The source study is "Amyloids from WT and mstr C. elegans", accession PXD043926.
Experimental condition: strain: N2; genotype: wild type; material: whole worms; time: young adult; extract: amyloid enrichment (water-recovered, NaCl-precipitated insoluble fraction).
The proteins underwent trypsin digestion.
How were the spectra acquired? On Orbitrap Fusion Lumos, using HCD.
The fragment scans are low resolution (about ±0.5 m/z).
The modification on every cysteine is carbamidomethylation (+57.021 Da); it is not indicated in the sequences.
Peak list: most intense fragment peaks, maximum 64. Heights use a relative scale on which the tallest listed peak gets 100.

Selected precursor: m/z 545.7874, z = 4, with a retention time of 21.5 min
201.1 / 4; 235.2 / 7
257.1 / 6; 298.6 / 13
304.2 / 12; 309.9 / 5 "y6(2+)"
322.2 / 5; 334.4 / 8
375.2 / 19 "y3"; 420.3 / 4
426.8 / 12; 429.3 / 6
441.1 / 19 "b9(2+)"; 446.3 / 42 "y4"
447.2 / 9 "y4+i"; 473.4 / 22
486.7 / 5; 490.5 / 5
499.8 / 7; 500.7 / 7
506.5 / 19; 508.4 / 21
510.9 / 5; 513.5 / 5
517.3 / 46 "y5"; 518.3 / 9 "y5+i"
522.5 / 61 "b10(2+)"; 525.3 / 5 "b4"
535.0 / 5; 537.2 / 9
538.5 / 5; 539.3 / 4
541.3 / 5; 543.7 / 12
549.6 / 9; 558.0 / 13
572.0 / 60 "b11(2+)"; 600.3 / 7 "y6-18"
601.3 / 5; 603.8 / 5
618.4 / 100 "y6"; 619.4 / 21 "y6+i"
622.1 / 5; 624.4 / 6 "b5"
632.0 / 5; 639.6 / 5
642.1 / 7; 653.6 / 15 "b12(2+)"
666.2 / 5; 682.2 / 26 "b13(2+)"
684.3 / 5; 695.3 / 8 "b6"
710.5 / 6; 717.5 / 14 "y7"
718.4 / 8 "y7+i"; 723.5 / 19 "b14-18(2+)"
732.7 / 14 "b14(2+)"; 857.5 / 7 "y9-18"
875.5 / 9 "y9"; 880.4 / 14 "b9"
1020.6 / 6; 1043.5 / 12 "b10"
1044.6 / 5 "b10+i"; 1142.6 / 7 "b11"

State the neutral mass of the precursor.
Result 2179.120 Da; calc: (m/z − 1.00728) × 4.

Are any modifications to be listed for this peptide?
No modification to report.

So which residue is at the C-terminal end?
Arginine, written R.

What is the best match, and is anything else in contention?
1) CHKVVAGGAYVYGTVTAATVR, 99%

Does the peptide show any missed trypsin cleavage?
1 missed, following K3.